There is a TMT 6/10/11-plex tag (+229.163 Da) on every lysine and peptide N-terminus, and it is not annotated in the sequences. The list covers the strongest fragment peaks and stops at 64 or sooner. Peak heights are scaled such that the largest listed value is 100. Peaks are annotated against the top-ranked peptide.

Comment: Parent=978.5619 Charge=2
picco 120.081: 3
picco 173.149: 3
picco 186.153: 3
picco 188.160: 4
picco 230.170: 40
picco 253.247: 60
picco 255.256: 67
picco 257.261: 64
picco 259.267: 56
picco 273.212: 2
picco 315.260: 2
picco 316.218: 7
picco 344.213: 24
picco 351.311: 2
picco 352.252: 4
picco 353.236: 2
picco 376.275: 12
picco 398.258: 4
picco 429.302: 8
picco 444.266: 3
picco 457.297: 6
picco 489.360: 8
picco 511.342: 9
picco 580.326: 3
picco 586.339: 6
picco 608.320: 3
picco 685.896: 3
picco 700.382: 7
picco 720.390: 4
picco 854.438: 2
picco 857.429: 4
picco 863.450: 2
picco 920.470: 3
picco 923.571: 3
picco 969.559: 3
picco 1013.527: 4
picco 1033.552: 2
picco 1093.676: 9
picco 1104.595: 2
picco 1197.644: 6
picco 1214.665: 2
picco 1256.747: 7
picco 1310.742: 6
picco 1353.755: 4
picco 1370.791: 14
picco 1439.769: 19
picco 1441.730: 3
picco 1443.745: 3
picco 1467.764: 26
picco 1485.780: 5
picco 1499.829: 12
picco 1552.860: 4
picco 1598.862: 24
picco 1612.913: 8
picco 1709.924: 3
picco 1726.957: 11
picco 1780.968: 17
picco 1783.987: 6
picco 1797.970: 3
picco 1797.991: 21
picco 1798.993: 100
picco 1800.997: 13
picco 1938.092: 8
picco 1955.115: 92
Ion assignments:
230.170 → intact tag
1467.764 → b11
344.213 → b1
1439.769 → a11
1370.791 → y10
376.275 → y1
1499.829 → y11
1093.676 → y8
429.302 → a2
1612.913 → y12
489.360 → y2
316.218 → a1
700.382 → b4
1256.747 → y9
586.339 → b3
457.297 → b2
1353.755 → y10-17
923.571 → y6
969.559 → precursor-18(2+)
685.896 → y10(2+)
920.470 → b6
863.450 → b5
1104.595 → b8
1033.552 → b7
Proposed sequence: NIENYGLAVLEIK with a sodium ion in place of a proton (+21.982 Da) (unlocalised)
Conf.: fairly confident
From protein: p54 protein (p54, O49927)
Precursor neutral mass: 1955.109 Da

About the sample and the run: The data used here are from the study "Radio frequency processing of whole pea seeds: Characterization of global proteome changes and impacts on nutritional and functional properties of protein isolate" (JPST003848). This one is from Lathyrus oleraceus subsp. oleraceus. Sample details: material: seed protein isolate. Proteolytic enzyme: trypsin. The mass spectrometer used for acquisition was Q Exactive.